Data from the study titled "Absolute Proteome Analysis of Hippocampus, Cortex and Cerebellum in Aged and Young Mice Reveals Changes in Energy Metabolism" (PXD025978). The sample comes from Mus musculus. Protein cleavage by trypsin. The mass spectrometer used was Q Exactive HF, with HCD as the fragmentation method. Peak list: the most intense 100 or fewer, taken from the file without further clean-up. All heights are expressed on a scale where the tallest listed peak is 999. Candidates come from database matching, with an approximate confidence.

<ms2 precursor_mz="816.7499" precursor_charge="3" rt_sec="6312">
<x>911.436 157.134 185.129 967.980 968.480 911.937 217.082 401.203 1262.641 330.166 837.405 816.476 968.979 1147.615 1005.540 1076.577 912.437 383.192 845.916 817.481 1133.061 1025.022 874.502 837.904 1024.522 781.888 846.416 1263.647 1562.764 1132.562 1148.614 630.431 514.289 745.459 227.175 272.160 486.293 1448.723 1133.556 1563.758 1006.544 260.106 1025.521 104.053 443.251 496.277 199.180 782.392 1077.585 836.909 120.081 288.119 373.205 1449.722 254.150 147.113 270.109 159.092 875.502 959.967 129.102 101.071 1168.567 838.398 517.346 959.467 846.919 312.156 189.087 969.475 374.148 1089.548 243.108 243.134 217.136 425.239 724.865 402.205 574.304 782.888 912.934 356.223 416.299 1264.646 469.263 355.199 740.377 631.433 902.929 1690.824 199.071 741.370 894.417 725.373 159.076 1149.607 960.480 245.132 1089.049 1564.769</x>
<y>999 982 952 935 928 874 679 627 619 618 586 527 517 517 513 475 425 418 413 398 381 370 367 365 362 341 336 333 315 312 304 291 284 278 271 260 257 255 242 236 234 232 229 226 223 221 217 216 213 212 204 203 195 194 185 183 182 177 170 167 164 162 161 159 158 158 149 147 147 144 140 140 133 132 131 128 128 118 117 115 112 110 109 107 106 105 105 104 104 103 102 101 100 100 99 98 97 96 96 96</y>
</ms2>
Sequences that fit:
* LASEILMQNWDAAMEDLTRLK (99%)
Molecular formula: C106H174N28O34S2 | Monoisotopic mass: 2447.2189 Da | Precursor mass error: +3.7 ppm | Bonds covered: 18 of 20 | From protein: Eukaryotic translation initiation factor 3 subunit E (Eif3e, P60229) | Location: 173-193 | Measured neutral mass: 2447.228 Da
Peak assignments:
Q immonium 101.071
M immonium 104.053
y1-18 129.102
y1 147.113
a2 157.134
int. AS 159.076
W immonium 159.092
b2 185.129
int. SE-28 189.087
int. SE-18 199.071
int. IL-28 199.180
int. SE 217.082
int. LM-28 217.136
int. IL 227.175
int. QN 243.108
int. EI 243.134
int. LM 245.132
b3-18 254.150
int. MQ 260.106
int. ASE-18 270.109
b3 272.160
int. ASE 288.119
int. SEI-18 312.156
int. SEI 330.166
int. MQN 374.148
b4-18 383.192
b4 401.203
b4 13C 402.205
y3 416.299
int. SEIL 443.251
a5 486.293
b5-18 496.277
b5 514.289
y4 517.346
y5 630.431
y5 13C 631.433
y12^2 724.865
y12^2 13C 725.373
y6 745.459
y13^2 781.888
y13^2 13C 782.392
y13^2 13C2 782.888
y14-18^2 836.909
y14-17^2 837.405
y14-17^2 13C 837.904
y14-17^2 13C2 838.398
y14^2 845.916
y14^2 13C 846.416
y14^2 13C2 846.919
y7 874.502
y7 13C 875.502
y15-17^2 902.929
y15^2 911.436
y15^2 13C 911.937
y15^2 13C2 912.437
y15^2 13C3 912.934
y16-17^2 959.467
y16-17^2 13C 959.967
y16^2 967.980
y16^2 13C 968.480
y16^2 13C2 968.979
y16^2 13C3 969.475
y8 1005.540
y8 13C 1006.544
y17^2 1024.522
y17^2 13C 1025.022
y17^2 13C2 1025.521
y9 1076.577
y9 13C 1077.585
y18^2 1089.049
y18^2 13C 1089.548
y19^2 1132.562
y19^2 13C 1133.061
y19^2 13C2 1133.556
y10 1147.615
y10 13C 1148.614
y10 13C2 1149.607
y11 1262.641
y11 13C 1263.647
y11 13C2 1264.646
y12 1448.723
y12 13C 1449.722
y13 1562.764
y13 13C 1563.758
y13 13C2 1564.769
y14 1690.824